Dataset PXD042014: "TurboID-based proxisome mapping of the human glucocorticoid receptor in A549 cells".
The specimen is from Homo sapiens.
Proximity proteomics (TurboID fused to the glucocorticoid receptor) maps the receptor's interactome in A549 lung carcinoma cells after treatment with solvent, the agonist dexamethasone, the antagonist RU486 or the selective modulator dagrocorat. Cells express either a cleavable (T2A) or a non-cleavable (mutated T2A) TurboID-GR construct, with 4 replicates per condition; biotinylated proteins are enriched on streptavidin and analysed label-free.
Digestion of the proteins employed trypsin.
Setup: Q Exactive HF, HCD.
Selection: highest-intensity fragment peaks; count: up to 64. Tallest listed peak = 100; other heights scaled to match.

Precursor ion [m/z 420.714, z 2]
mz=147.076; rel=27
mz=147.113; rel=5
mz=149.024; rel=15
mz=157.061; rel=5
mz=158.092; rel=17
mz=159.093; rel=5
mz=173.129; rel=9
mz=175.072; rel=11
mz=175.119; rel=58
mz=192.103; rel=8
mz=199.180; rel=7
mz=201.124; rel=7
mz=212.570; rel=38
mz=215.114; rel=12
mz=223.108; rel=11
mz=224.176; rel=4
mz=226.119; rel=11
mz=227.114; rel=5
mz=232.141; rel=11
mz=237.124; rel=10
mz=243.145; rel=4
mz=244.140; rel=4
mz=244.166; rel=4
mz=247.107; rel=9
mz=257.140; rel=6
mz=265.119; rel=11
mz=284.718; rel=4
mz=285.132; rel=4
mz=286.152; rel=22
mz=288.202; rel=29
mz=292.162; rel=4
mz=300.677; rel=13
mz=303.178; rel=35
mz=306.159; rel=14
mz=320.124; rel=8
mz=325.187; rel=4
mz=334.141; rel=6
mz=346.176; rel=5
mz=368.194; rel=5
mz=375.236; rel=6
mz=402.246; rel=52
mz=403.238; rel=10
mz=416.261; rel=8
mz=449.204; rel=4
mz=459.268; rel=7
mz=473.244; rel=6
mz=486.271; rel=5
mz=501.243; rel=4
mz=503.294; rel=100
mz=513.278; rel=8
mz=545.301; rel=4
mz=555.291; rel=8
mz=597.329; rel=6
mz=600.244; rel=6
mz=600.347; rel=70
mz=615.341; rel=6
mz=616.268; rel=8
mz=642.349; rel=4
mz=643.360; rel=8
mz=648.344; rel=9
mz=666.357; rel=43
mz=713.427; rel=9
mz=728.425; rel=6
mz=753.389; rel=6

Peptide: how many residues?
Peptide length = 8 residues.

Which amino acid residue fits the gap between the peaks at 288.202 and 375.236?
They sit 87.034 apart, and that matches serine (S) (residue mass 87.032).

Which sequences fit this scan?
SSYAGSLR
Confidence: 99%
Other contenders: none in contention

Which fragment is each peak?
175.119 is y1 | 288.202 is y2 | 375.236 is y3 | 503.294 is y5 | 666.357 is y6 | 753.389 is y7 | 175.072 is b2 | 158.092 is y1-17 | 486.271 is y5-17 | 243.145 is y5-18^2 | 648.344 is y6-18 | 368.194 is y7-18^2 | 157.061 is b2-18 | 320.124 is b3-18 | 147.076 is a2